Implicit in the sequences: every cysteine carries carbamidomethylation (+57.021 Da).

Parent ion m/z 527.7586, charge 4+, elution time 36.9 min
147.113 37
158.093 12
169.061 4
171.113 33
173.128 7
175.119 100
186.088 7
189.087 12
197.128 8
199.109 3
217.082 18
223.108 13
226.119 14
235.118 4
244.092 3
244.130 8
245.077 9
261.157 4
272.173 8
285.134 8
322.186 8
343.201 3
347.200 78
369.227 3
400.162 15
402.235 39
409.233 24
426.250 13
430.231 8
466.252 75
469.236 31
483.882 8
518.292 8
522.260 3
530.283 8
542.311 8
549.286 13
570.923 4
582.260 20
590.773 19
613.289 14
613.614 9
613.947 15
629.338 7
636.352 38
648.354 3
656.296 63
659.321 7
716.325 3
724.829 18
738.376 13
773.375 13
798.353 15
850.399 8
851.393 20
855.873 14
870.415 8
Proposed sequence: GIVKDFHMQDEDAGRPHR - 99%
Chemical formula: C89H138N30O28S; Matched intensity: 55%; Backbone bonds with an ion: 11 of 17; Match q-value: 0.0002; Residues whose order the peaks leave open: G1-I2, Q9-D10, E11-D12, A13-R15, P16-H17
Explained peaks: 158.09 y1-NH3; 171.11 b2; 175.12 y1; 217.08 int(DE-CO); 235.12 int(PH); 244.09 int(QD); 244.13 int(KD); 245.08 int(DE); 285.13 int(FH); 343.20 int(VKD); 347.20 y6²⁺; 400.16 int(DFH); 409.23 y3; 469.24 y8²⁺; 570.92 y14³⁺; 582.26 y10-NH3²⁺; 590.77 y10²⁺; 613.61 y15³⁺; 613.95 y15³⁺ isotope; 656.30 y11²⁺; 716.33 y12-NH3²⁺; 724.83 y12²⁺; 798.35 y13²⁺; 850.40 b15²⁺; 855.87 y14²⁺

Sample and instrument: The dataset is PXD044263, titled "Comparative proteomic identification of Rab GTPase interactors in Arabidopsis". The sample was prepared from Arabidopsis thaliana. The sample: strain: Col-0; material: roots; treatment: naphthyl acetic acid; dose: 5 µM; time: 3 days after treatment (17 days growth); medium: 0.3x Murashige and Skoog, 1% sucrose, liquid; extract: anti-GFP co-immunoprecipitation of crosslinked microsomes. For digestion, trypsin was used. Instrument of acquisition: Q Exactive.